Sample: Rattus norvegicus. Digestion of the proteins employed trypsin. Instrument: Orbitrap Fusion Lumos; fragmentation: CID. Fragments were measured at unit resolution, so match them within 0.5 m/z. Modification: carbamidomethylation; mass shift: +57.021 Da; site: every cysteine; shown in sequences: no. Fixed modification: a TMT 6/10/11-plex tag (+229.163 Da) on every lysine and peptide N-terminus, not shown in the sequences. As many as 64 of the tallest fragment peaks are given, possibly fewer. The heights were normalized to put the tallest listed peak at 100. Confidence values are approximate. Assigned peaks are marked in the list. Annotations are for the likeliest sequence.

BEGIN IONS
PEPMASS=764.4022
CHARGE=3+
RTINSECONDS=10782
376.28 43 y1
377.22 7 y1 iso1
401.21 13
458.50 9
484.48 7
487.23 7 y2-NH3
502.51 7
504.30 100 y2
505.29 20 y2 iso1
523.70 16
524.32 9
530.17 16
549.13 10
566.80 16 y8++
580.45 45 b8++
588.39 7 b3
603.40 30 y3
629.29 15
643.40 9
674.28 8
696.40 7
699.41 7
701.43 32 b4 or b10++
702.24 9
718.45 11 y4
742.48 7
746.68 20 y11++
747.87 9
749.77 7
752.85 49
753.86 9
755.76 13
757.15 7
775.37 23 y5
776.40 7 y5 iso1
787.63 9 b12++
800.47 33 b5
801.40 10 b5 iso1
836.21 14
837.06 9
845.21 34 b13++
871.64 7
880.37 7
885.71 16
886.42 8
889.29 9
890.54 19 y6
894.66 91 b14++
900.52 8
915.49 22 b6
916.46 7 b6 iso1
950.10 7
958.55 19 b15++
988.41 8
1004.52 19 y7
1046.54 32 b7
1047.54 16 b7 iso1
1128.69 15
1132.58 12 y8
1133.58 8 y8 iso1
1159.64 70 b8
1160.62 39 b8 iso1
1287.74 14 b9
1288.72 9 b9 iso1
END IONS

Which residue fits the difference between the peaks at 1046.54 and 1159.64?
The difference is 113.10, which corresponds to leucine or isoleucine (L/I), residue mass 113.08.

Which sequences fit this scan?
  TQEIVDMIQNDGDVQK: secure

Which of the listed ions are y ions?
y1, y2, y3, y4, y5, y6, y7, y8 and y11.